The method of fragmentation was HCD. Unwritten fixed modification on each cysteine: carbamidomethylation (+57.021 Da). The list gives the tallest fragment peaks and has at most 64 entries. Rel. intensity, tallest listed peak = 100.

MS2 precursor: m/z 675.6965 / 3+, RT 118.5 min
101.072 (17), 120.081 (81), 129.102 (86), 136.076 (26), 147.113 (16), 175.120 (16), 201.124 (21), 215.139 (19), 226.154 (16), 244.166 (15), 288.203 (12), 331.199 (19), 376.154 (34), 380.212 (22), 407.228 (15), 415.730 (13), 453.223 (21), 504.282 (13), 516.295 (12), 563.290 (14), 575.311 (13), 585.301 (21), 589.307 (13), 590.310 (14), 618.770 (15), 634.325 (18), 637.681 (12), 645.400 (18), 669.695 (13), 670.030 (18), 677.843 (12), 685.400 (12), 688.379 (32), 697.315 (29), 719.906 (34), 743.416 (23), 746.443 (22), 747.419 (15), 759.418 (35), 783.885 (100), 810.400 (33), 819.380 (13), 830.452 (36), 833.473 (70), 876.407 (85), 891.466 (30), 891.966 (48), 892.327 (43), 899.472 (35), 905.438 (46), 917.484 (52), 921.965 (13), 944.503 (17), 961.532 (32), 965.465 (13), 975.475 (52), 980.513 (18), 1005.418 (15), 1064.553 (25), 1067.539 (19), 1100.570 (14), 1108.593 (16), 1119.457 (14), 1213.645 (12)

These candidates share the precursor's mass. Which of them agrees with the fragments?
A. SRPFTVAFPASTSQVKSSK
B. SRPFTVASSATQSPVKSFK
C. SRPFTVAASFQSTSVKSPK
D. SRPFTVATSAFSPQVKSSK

Answer: C
Count the b and y ions that match: 6 for A, 6 for B, 17 for C and 7 for D.

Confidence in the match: very strong
Fragment annotation:
101.072: imm Q
120.081: imm F
129.102: y1-H2O
147.113: y1
201.124: internal-TV
226.154: y2-H2O
244.166: y2
331.199: y3
380.212: b7^2+
415.730: b8^2+
589.307: b5
645.400: y6
669.695: p-H2O^3+
670.030: p-NH3^3+
688.379: b6
746.443: y7
759.418: b7
830.452: b8
833.473: y8
891.466: b17^2+
891.966: b17^2+ M+1
899.472: b9-H2O
917.484: b9
944.503: y9-NH3
961.532: y9
1064.553: b10
1108.593: y10